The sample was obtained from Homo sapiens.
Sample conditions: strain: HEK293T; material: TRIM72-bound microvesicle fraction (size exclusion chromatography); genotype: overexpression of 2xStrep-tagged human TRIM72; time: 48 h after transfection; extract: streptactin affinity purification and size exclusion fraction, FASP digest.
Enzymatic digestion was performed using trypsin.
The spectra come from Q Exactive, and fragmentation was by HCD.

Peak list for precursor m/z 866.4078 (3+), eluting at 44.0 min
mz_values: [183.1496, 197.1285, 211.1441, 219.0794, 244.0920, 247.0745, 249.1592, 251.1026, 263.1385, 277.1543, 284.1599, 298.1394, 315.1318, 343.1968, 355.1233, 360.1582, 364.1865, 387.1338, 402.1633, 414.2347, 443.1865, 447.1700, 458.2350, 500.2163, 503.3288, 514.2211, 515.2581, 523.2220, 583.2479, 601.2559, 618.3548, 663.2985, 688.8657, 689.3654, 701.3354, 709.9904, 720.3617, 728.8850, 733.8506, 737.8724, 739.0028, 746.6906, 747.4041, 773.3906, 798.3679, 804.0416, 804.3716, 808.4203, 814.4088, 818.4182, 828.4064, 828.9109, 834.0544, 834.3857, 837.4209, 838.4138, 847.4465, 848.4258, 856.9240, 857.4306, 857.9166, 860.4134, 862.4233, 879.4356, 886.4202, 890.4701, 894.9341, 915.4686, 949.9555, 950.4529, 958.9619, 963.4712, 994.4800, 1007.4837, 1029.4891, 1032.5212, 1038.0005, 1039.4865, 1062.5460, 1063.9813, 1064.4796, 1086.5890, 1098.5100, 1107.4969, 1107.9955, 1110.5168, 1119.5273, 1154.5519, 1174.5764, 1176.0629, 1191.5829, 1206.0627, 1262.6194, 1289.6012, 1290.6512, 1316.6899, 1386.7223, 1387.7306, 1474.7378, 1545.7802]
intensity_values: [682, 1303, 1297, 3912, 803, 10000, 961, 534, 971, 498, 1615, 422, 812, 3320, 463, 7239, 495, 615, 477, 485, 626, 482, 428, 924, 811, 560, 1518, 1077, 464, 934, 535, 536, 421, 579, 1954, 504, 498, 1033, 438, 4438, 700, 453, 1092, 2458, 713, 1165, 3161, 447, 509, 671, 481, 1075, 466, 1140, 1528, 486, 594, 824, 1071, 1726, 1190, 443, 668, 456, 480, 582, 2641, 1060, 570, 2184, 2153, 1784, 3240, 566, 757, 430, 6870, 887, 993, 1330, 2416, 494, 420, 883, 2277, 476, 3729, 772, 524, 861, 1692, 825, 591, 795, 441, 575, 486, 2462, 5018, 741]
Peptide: DMLYSAQDQAPSVEVTDEDTVKR
Match probability: 0.99
Mods: none | Elemental formula: C108H173N29O43S | Intensity explained: 58% | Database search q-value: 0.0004 | Protein's organism: Homo sapiens
Identified fragments: 503.33 = y4; 618.35 = y5; 747.40 = y6; 862.42 = y7; 963.47 = y8; 1062.55 = y9; 1191.58 = y10; 1290.65 = y11; 1474.74 = y13; 737.87 = y13^2; 1545.78 = y14; 773.39 = y14^2; 837.42 = y15^2; 894.93 = y16^2; 958.96 = y17^2; 994.48 = y18^2; 1038.00 = y19^2; 1119.53 = y20^2; 746.69 = y20^3; 1176.06 = y21^2; 247.07 = b2; 360.16 = b3; 523.22 = b4; 828.41 = y15-18^2; 828.91 = y15-17^2; 886.42 = y16-17^2; 949.96 = y17-18^2; 950.45 = y17-17^2; 1029.49 = y19-17^2; 1110.52 = y20-18^2; 219.08 = a2; 244.09 = int(QD); 249.16 = int(LY-28); 251.10 = int(YS); 277.15 = int(LY); 284.16 = int(PSV); 315.13 = int(AQD); 364.19 = int(LYS); 402.16 = int(SAQD); 443.19 = int(AQDQ)